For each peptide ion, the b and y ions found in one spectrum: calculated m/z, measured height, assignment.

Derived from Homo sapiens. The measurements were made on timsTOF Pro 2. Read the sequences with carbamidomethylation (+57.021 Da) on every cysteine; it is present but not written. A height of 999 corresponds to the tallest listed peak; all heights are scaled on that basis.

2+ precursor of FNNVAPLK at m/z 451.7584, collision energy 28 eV
    260.1969 = 555 "y2+"
    357.2496 = 999 "y3+"
    428.2867 = 411 "y4+"
    527.3552 = 788 "y5+"
    641.3981 = 566 "y6+"
    755.4410 = 111 "y7+"

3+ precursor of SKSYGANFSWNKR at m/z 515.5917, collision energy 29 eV
    345.6877 = 999 "y5++"
    354.6692 = 82 "b7++"
    417.2568 = 212 "y3+"
    466.2296 = 75 "b4+"
    511.7620 = 315 "y8++"
    603.3362 = 322 "y4+"
    621.8044 = 500 "y10++"
    665.3204 = 301 "y11++"
    690.3682 = 431 "y5+"
    708.3311 = 397 "b7+"
    837.4366 = 144 "y6+"
    951.4796 = 89 "y7+"
    1079.5381 = 397 "y9+"

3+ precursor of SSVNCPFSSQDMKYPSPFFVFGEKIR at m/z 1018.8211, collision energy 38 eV
    274.1397 = 352 "b3+"
    388.1827 = 999 "b4+"
    548.2133 = 783 "b5+"
    602.3621 = 522 "y5+"
    620.3478 = 534 "y10++"
    645.2661 = 284 "b6+"
    712.3903 = 125 "y12++"
    749.4304 = 136 "y6+"
    793.9219 = 636 "y13++"
    816.3451 = 659 "b14++"
    923.4896 = 601 "y15++"
    966.3986 = 318 "b9+"
    995.5673 = 125 "y8+"
    1088.5485 = 148 "y18++"
    1132.0645 = 726 "y19++"
    1153.5165 = 454 "b20++"
    1205.5986 = 125 "y20++"
    1239.6885 = 431 "y10+"
    1254.1250 = 624 "y21++"
    1334.1404 = 352 "y22++"
    1391.1619 = 272 "y23++"
    1423.7732 = 148 "y12+"
    1631.6829 = 250 "b14+"

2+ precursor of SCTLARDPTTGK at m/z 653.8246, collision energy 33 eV
    305.1819 = 999 "y3+"
    503.2824 = 524 "y5+"
    533.2388 = 868 "b5+"
    618.3093 = 786 "y6+"
    689.3399 = 852 "b6+"
    774.4105 = 197 "y7+"
    804.3669 = 770 "b7+"
    845.4476 = 442 "y8+"
    958.5316 = 180 "y9+"
    1059.5793 = 164 "y10+"
    1103.5150 = 180 "b10+"

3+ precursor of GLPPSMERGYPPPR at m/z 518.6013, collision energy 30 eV
    233.6423 = 424 "y4++"
    369.2245 = 417 "y3+"
    466.2773 = 251 "y4+"
    551.7767 = 72 "y9++"
    595.2928 = 367 "y10++"
    629.3406 = 93 "y5+"
    643.8192 = 999 "y11++"
    692.3455 = 316 "y12++"

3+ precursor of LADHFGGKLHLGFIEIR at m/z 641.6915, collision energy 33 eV
    288.2030 = 349 "y2+"
    417.2456 = 93 "y3+"
    437.2143 = 186 "b4+"
    492.7849 = 349 "y8++"
    530.3297 = 201 "y4+"
    538.7855 = 999 "b10++"
    549.3269 = 333 "y9++"
    584.2827 = 93 "b5+"
    595.3275 = 85 "b11++"
    613.3744 = 178 "y10++"
    623.8382 = 589 "b12++"
    641.3042 = 232 "b6+"
    641.8851 = 178 "y11++"
    670.3959 = 318 "y12++"
    677.3981 = 186 "y5+"
    697.3724 = 163 "b13++"
    734.4196 = 178 "y6+"
    743.9301 = 736 "y13++"
    753.9144 = 380 "b14++"
    812.4595 = 488 "y14++"
    818.4357 = 77 "b15++"
    847.5036 = 302 "y7+"
    869.9730 = 116 "y15++"
    984.5625 = 333 "y8+"
    1097.6466 = 170 "y9+"

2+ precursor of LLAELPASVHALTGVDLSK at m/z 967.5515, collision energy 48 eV
    227.1754 = 830 "b2+"
    234.1448 = 372 "y2+"
    298.2125 = 169 "b3+"
    347.2289 = 999 "y3+"
    427.2551 = 898 "b4+"
    462.2558 = 390 "y4+"
    540.3392 = 186 "b5+"
    561.3243 = 660 "y5+"
    618.3457 = 186 "y6+"
    719.3934 = 203 "y7+"
    795.4611 = 203 "b8+"
    832.4775 = 559 "y8+"
    894.5295 = 508 "b9+"
    903.5146 = 169 "y9+"
    1031.5884 = 186 "b10+"
    1040.5735 = 965 "y10+"
    1102.6255 = 813 "b11+"
    1139.6418 = 390 "y11+"
    1215.7096 = 203 "b12+"
    1226.6740 = 660 "y12+"
    1297.7111 = 186 "y13+"
    1373.7787 = 626 "b14+"
    1394.7638 = 711 "y14+"

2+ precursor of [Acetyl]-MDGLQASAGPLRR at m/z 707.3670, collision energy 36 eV
    289.0853 = 81 "b2+"
    346.1067 = 999 "b3+"
    459.1908 = 242 "b4+"
    541.3569 = 218 "y4+"
    587.2494 = 411 "b5+"
    598.3784 = 306 "y5+"
    658.2865 = 242 "b6+"
    669.4155 = 403 "y6+"
    756.4475 = 250 "y7+"
    827.4846 = 81 "y8+"
    955.5432 = 290 "y9+"
    1239.6150 = 177 "b12+"

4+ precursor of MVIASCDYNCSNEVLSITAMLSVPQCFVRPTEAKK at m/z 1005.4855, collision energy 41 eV
    344.2002 = 554 "b3+"
    415.2374 = 621 "b4+"
    502.2694 = 594 "b5+"
    618.3319 = 297 "y10++"
    662.3000 = 135 "b6+"
    673.3879 = 149 "y6+"
    730.8876 = 594 "y12++"
    777.3270 = 310 "b7+"
    823.9378 = 149 "y14++"
    880.4798 = 338 "y15++"
    946.0001 = 891 "y16++"
    981.5186 = 472 "y17++"
    1032.0425 = 999 "y18++"
    1132.1005 = 135 "y20++"
    1188.6426 = 270 "y21++"

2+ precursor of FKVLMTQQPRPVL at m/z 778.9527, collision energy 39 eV
    231.1703 = 55 "y2+"
    276.1707 = 172 "b2+"
    328.2231 = 57 "y3+"
    375.2391 = 294 "b3+"
    484.3242 = 73 "y4+"
    488.3231 = 187 "b4+"
    581.3770 = 999 "y5+"
    619.3636 = 245 "b5+"
    709.4355 = 146 "y6+"
    720.4113 = 177 "b6+"
    837.4941 = 138 "y7+"
    848.4698 = 26 "b7+"
    938.5418 = 221 "y8+"
    976.5284 = 101 "b8+"
    1069.5823 = 388 "y9+"
    1182.6664 = 216 "y10+"
    1229.6824 = 75 "b10+"
    1281.7347 = 125 "y11+"

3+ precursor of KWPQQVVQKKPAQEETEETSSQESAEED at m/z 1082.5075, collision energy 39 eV
    263.0874 = 507 "y2+"
    315.1815 = 369 "b2+"
    463.1671 = 738 "y4+"
    625.8721 = 538 "b10++"
    1018.0340 = 461 "b17++"
    1082.5553 = 999 "b18++"
    1211.4546 = 154 "y11+"
    1220.1112 = 999 "b21++"
    1348.6617 = 384 "b23++"
    1427.6963 = 630 "b25++"
    1466.1705 = 154 "y26++"